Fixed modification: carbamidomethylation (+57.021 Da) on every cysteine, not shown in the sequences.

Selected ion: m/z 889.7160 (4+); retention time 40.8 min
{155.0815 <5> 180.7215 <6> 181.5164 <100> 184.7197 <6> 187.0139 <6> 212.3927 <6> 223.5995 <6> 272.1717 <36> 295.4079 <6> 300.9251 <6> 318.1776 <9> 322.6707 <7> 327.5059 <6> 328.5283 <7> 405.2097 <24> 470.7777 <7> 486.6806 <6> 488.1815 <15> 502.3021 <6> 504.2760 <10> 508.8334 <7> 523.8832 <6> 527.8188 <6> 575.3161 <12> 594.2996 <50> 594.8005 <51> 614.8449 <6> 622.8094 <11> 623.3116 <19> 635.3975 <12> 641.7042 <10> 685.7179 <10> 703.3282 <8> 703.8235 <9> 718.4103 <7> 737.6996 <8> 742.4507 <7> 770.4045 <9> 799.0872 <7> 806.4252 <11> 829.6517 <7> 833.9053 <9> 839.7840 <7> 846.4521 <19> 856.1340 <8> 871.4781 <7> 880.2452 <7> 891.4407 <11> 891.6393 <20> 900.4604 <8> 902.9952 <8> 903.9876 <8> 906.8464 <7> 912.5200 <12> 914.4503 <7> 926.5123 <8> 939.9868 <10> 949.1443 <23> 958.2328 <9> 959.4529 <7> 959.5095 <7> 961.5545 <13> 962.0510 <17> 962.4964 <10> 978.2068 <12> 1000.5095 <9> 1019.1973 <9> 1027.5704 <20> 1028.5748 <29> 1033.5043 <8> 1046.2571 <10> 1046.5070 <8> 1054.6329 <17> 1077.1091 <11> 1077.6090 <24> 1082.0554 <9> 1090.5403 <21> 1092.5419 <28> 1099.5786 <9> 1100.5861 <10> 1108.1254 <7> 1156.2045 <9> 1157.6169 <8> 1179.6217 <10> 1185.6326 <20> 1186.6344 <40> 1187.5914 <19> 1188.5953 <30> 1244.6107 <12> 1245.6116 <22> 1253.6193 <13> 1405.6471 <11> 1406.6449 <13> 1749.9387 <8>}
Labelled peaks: 318.18 y3 +GNK, 405.21 y4 +S, 504.28 y5 +V, 575.32 y6 +A, 1090.54 y11, 1187.59 y12 +P, 594.30 y12^2, 1244.61 y13 +G, 622.81 y13^2, 1000.51 y30^3, 470.78 b9^2, 961.55 b19^2, 594.80 y12^2 M+1, 962.05 b19^2 M+1
Proposed sequence: VSKELLAAQLPAASKDSLVMVCGPPGMMVAVSGNK
Assignment confidence: 0.90
Mods: only the fixed ones
Theoretical neutral mass: 3554.8333 Da
Error: +0.5 ppm
Source protein: FAD-binding FR-type domain-containing protein (CHLRE_11g481126v5, A0A2K3D8R9)
Neutral mass: 3554.835 Da

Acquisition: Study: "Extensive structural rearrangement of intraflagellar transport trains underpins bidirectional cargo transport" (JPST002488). Derived from Chlamydomonas reinhardtii. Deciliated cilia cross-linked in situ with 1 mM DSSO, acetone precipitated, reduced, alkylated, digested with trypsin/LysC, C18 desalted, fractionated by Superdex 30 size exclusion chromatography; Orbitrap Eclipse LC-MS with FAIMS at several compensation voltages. Sample details: strain: CC-4422 (dhc1b-3, mt+); genotype: dhc1b-3 temperature-sensitive dynein-2 heavy chain mutant; material: cilia; treatment: 34 °C for 10 hours, in situ DSSO cross-linking; medium: Tris-acetate-phosphate (TAP); extract: DSSO cross-linked peptides, size exclusion chromatography fraction; fraction: SEC B2. Proteins were subjected to digestion with trypsin. Mass spectrometer used: Orbitrap Eclipse.